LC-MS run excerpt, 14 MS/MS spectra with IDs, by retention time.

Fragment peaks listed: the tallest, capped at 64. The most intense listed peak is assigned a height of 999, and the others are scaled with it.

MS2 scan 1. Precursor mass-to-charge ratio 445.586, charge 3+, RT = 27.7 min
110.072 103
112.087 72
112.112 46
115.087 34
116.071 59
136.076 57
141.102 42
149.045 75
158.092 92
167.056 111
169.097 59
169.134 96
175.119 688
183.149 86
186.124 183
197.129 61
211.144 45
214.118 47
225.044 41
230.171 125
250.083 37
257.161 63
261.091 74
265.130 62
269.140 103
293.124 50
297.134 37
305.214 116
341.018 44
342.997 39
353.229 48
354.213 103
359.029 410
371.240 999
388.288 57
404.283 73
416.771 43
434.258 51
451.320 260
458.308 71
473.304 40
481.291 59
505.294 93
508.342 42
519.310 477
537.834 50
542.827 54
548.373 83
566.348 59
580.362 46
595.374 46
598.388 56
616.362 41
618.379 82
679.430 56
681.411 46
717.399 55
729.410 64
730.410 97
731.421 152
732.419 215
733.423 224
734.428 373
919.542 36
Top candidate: [Acetyl]-AM[Oxidation]IEQRPK[TMTpro]
P(correct): 90%
Elemental formula: C51[13C]7H100N14[15N]2O17S
Observed mass: 1333.736 Da
Marked peaks:
112.087: immonium R-NH3
261.091: b2
305.214: cleaved tag
416.771: y4(2+)
451.320: y1
481.291: y5(2+)
537.834: y6(2+)
548.373: y2

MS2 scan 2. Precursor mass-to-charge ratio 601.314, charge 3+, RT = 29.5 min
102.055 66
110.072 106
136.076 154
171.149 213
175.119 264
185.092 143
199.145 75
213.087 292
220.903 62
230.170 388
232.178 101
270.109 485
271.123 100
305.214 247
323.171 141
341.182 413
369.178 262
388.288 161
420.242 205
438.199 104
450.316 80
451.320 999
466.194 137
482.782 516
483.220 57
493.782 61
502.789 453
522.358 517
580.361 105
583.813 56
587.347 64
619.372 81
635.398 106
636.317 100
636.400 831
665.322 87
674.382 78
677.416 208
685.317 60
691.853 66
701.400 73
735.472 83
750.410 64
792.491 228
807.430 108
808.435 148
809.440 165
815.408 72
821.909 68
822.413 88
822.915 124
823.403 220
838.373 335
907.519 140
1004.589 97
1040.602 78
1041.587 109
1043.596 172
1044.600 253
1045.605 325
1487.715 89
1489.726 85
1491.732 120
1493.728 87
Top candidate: [TMTpro]-DTDSDMRPEK[TMTpro]
P(correct): 99%
Elemental formula: C62[13C]14H126N16[15N]4O27S
Observed mass: 1800.920 Da
Marked peaks:
102.055: immonium E
305.214: cleaved tag
420.242: b1
451.320: y1
482.782: y5(2+)
580.361: y2
583.813: y7(2+)
636.317: b3
677.416: y3
691.853: y9(2+)
838.373: b5

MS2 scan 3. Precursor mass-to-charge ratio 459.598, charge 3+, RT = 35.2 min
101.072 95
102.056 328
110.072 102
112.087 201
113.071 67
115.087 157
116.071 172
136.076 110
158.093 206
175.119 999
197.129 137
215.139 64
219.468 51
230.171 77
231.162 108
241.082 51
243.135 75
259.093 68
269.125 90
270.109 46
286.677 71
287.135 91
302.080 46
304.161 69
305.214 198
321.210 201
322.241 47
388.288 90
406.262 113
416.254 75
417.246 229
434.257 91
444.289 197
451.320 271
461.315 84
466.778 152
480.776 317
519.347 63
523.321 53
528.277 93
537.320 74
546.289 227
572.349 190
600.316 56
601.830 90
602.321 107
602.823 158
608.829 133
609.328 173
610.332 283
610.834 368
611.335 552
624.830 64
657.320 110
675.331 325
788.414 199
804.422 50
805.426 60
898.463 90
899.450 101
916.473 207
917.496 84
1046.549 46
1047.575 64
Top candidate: [TMTpro]-RQIEELER
P(correct): 99%
Elemental formula: C52[13C]7H102N16[15N]2O19
Observed mass: 1375.772 Da
Marked peaks:
101.072: immonium Q
102.056: immonium E
112.087: immonium R-NH3
158.093: y1-NH3
175.119: y1
215.139: IE-CO internal
231.162: b1(2+)
241.082: EE-H2O internal
243.135: IE internal
259.093: EE internal
286.677: b2-NH3(2+)
287.135: y2-NH3
304.161: y2
305.214: cleaved tag
416.254: b4(2+)
417.246: y3
461.315: b1
480.776: b5(2+)
528.277: y4-H2O
537.320: b6(2+)
546.289: y4
572.349: b2-NH3
657.320: y5-H2O
675.331: y5
788.414: y6
898.463: y7-H2O
899.450: y7-NH3
916.473: y7

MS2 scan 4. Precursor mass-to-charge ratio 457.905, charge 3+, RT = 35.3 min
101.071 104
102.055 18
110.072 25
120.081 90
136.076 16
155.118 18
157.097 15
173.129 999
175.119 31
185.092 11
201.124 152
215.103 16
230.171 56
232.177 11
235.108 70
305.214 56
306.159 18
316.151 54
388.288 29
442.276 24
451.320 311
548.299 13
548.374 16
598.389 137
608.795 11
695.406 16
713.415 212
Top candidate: [TMTpro]-FRAEEEMR
P(correct): 90%
Elemental formula: C52[13C]7H95N15[15N]2O18S
Observed mass: 1370.693 Da
Marked peaks:
102.055: immonium E
120.081: immonium F
175.119: y1
305.214: cleaved tag
306.159: y2

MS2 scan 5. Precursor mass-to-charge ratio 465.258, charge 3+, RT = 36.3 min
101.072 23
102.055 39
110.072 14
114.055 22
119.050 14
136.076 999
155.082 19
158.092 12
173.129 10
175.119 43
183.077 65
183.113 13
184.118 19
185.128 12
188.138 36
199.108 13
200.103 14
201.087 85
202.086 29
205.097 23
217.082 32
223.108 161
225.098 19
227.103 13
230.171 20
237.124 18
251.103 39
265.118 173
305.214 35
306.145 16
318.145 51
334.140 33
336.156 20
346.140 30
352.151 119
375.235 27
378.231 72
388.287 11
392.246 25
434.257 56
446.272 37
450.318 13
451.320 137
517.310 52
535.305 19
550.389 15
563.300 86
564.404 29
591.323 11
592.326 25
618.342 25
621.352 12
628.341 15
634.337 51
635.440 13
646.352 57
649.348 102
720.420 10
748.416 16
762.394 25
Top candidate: [TMTpro]-ETGGVEAASLR
P(correct): 90%
Elemental formula: C52[13C]7H101N15[15N]2O21
Observed mass: 1392.752 Da
Marked peaks:
102.055: immonium E
158.092: y1-NH3
175.119: y1
305.214: cleaved tag
375.235: y3
434.257: b1
446.272: y4
517.310: y5
535.305: b2
592.326: b3
621.352: a4
628.341: y6-H2O
646.352: y6
649.348: b4
720.420: a5
748.416: b5

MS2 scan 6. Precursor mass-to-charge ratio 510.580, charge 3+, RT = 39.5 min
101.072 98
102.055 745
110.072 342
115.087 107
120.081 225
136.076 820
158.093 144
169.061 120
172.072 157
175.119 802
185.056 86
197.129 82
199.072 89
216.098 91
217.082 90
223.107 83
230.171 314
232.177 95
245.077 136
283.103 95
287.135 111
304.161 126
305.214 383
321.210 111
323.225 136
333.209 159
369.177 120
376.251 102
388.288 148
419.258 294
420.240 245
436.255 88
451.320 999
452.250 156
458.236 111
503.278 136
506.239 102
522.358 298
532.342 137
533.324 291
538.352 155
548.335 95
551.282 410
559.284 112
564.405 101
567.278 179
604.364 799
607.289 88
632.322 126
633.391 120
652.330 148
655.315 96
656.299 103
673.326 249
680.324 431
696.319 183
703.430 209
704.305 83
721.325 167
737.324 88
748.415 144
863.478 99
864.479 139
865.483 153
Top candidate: [TMTpro]-M[Oxidation]DEINTAMER
P(correct): 99%
Elemental formula: C55[13C]7H105N15[15N]2O23S2
Observed mass: 1528.718 Da
Marked peaks:
102.055: immonium E
158.093: y1-NH3
175.119: y1
287.135: y2-NH3
304.161: y2
305.214: cleaved tag
452.250: b1
503.278: b2-CH4SO
506.239: y4
567.278: b2
607.289: y5
632.322: b3-CH4SO
696.319: b3
704.305: y6-NH3
721.325: y6

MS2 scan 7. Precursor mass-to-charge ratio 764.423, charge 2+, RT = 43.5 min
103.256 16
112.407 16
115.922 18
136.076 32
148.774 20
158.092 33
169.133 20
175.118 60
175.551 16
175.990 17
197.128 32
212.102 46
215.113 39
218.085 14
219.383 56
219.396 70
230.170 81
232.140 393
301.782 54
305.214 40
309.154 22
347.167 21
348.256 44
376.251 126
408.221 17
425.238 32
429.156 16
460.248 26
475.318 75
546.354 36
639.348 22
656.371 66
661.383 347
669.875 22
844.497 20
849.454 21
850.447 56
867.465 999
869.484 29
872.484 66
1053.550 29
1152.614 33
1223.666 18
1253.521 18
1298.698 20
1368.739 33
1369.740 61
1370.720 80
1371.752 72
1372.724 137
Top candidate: [TMTpro]-AVADPNPVIDGR
P(correct): 99%
Elemental formula: C60[13C]7H111N17[15N]2O21
Observed mass: 1526.831 Da
Marked peaks:
158.092: y1-NH3
169.133: PV-CO internal
175.118: y1
197.128: PV internal
212.102: PN internal
215.113: y2-NH3
232.140: y2
305.214: cleaved tag
309.154: PNP internal
347.167: y3
348.256: a1
376.251: b1
408.221: PNPV internal
425.238: y8-H2O(2+)
460.248: y4
475.318: b2
546.354: b3
639.348: y6-NH3
656.371: y6
661.383: b4
849.454: y8-H2O
850.447: y8-NH3
867.465: y8
872.484: b6
1152.614: y11

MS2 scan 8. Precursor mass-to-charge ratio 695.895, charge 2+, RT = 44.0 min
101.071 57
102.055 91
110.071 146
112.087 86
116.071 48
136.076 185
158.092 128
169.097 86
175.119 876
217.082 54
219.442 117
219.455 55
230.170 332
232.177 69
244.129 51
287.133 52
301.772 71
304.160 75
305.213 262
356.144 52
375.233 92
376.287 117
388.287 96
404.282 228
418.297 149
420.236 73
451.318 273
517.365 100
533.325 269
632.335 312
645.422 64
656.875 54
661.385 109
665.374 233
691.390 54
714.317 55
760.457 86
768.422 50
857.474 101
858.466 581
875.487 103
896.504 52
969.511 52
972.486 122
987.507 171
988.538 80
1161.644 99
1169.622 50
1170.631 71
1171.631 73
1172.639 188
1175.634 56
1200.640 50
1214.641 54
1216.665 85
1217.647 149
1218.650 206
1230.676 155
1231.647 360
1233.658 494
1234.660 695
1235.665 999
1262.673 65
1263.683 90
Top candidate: [TMTpro]-VEPASSIVER
P(correct): 99%
Elemental formula: C54[13C]7H104N14[15N]2O20
Observed mass: 1389.775 Da
Marked peaks:
102.055: immonium E
112.087: immonium R-NH3
158.092: y1-NH3
175.119: y1
287.133: y2-NH3
304.160: y2
305.213: cleaved tag
376.287: a1
404.282: b1
533.325: b2
857.474: b6-H2O
858.466: y8
987.507: y9
1216.665: b9

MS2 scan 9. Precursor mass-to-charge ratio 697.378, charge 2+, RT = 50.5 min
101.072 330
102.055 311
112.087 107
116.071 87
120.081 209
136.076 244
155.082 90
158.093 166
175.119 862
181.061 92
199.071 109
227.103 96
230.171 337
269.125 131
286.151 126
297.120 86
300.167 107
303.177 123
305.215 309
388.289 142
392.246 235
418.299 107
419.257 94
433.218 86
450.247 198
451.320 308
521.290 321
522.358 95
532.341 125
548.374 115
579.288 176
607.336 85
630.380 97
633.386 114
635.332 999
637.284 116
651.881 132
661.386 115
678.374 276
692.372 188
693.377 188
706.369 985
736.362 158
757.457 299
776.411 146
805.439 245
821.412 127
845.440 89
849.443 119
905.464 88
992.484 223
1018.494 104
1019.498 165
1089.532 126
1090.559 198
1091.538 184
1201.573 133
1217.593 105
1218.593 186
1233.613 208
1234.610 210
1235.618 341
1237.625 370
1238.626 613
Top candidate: [TMTpro]-C[Carbamidomethyl]GDVIQLER
P(correct): 90%
Elemental formula: C52[13C]7H101N15[15N]2O19S
Observed mass: 1392.741 Da
Marked peaks:
101.072: immonium Q
102.055: immonium E
112.087: immonium R-NH3
158.093: y1-NH3
175.119: y1
286.151: y2-H2O
305.215: cleaved tag
736.362: b4
757.457: y6
849.443: b5
Likely co-fragmented peptide: [TMTpro]-SENAVQANM[Oxidation]ELEFQR (3+, m/z 696.01): y2 303.177, y3 450.247, b2 521.290, y4 579.288, b3 635.332, y5 692.372, b4 706.369, b5 805.439, y6 821.412

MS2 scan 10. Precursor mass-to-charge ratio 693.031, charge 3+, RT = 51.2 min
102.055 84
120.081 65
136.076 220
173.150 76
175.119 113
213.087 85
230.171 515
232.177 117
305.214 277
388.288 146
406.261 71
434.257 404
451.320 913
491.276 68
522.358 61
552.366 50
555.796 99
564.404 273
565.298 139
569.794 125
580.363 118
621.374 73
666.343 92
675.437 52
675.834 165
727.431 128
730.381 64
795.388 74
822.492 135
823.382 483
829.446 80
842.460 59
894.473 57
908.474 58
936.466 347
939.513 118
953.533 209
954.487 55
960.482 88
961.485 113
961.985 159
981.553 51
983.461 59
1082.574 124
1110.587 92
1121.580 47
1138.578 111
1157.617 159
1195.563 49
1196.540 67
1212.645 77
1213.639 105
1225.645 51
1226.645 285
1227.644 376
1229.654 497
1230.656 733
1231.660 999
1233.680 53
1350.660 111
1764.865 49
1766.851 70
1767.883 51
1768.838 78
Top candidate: [TMTpro]-NRDGVYEPDFEK[TMTpro]
P(correct): 90%
Elemental formula: C80[13C]14H143N19[15N]4O29
Observed mass: 2076.071 Da
Marked peaks:
102.055: immonium E
120.081: immonium F
136.076: immonium Y
305.214: cleaved tag
451.320: y1
569.794: b7(2+)
580.363: y2
675.834: b9(2+)
727.431: y3
730.381: b4-NH3
829.446: b5-NH3
842.460: y4
939.513: y5
1110.587: a7
1138.578: b7
1350.660: b9

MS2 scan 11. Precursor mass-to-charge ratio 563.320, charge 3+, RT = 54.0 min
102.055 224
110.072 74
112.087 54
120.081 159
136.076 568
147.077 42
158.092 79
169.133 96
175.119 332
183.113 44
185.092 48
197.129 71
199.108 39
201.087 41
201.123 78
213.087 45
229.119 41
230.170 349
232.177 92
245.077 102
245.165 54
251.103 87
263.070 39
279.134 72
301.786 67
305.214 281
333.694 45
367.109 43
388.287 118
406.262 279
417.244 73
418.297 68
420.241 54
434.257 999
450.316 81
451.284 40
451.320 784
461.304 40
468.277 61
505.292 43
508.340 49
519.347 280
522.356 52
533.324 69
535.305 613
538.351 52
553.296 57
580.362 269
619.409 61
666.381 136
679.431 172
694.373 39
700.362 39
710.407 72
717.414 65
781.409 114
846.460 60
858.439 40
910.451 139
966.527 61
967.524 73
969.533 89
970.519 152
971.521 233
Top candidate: [TMTpro]-TLM[Oxidation]DEVVEK[TMTpro]
P(correct): 99%
Elemental formula: C61[13C]14H128N12[15N]4O24S
Observed mass: 1686.938 Da
Marked peaks:
102.055: immonium E
305.214: cleaved tag
406.262: b1
451.320: y1
519.347: b2
580.362: y2
666.381: b3
679.431: y3
717.414: b4-CH4SO
781.409: b4
910.451: b5

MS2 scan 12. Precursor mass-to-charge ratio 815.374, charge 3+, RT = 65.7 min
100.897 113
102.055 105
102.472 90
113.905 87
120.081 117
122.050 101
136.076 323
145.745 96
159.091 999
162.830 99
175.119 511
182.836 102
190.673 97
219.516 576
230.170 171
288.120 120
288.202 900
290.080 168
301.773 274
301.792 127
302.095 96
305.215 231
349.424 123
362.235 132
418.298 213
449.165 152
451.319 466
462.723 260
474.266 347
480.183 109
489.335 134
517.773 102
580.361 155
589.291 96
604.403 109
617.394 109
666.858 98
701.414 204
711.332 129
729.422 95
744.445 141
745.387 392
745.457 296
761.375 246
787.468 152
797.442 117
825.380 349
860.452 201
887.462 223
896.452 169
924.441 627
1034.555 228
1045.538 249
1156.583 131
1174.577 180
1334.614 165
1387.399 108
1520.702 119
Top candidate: [TMTpro]-M[Oxidation]GSDNVWC[Carbamidomethyl]EGTAAGVDADLR
P(correct): 99%
Elemental formula: C94[13C]7H159N27[15N]2O37S2
Observed mass: 2443.100 Da
Marked peaks:
102.055: immonium E
159.091: immonium W
175.119: y1
288.120: EGT internal
288.202: y2
290.080: C[Carbamidomethyl]E internal
305.215: cleaved tag
474.266: y4
589.291: y5
711.332: b4
745.387: y7
761.375: b5-CH4SO
825.380: b5
860.452: b6-CH4SO
887.462: y9
896.452: a6
924.441: b6
1045.538: y11
1174.577: y12
1334.614: y13
1520.702: y14

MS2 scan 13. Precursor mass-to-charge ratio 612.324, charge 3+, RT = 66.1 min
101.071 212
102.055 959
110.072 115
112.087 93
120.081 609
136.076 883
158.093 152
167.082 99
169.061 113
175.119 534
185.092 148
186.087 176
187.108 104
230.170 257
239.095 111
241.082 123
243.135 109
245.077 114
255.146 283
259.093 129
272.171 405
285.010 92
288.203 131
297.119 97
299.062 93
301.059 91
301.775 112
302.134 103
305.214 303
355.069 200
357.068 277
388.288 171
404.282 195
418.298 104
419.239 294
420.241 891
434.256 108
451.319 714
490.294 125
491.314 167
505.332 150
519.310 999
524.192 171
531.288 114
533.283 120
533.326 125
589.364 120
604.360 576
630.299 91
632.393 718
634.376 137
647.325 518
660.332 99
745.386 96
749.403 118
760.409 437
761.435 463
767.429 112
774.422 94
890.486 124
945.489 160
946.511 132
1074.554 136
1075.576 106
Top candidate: [TMTpro]-DVLEEGQINNFPR
P(correct): 99%
Elemental formula: C74[13C]7H128N20[15N]2O26
Observed mass: 1833.950 Da
Marked peaks:
101.071: immonium Q
102.055: immonium E
112.087: immonium R-NH3
120.081: immonium F
158.093: y1-NH3
175.119: y1
186.087: GQ internal
241.082: EE-H2O internal
243.135: LE internal
255.146: y2-NH3
259.093: EE internal
272.171: y2
305.214: cleaved tag
419.239: y3
420.241: b1
491.314: a2
519.310: b2
533.283: y4
630.299: y5-NH3
632.393: b3
647.325: y5
760.409: y6
761.435: b4
890.486: b5
945.489: y8

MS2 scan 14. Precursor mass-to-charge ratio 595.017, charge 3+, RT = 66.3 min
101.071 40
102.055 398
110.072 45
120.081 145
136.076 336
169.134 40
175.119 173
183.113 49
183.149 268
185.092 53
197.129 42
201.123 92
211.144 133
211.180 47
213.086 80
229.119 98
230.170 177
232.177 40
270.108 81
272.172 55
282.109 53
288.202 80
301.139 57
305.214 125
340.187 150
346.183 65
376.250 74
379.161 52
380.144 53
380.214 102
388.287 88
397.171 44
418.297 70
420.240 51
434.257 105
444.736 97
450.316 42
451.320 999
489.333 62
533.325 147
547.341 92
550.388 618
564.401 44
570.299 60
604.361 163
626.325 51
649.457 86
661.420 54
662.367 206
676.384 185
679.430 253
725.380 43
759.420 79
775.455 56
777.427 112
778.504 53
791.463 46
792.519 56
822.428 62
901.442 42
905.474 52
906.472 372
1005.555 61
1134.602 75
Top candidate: [TMTpro]-ELETEVEVVK[TMTpro]
P(correct): 99%
Elemental formula: C67[13C]14H137N13[15N]4O26
Observed mass: 1782.029 Da
Marked peaks:
102.055: immonium E
305.214: cleaved tag
434.257: b1
451.320: y1
547.341: b2
550.388: y2
649.457: y3
676.384: b3
759.420: b4-H2O
777.427: b4
778.504: y4
906.472: b5

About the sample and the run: The sample was prepared from Arabidopsis thaliana. Recorded for this sample: material: seedlings; medium: MS solid medium. The protease here was trypsin. Instrument: Q Exactive HF, HCD.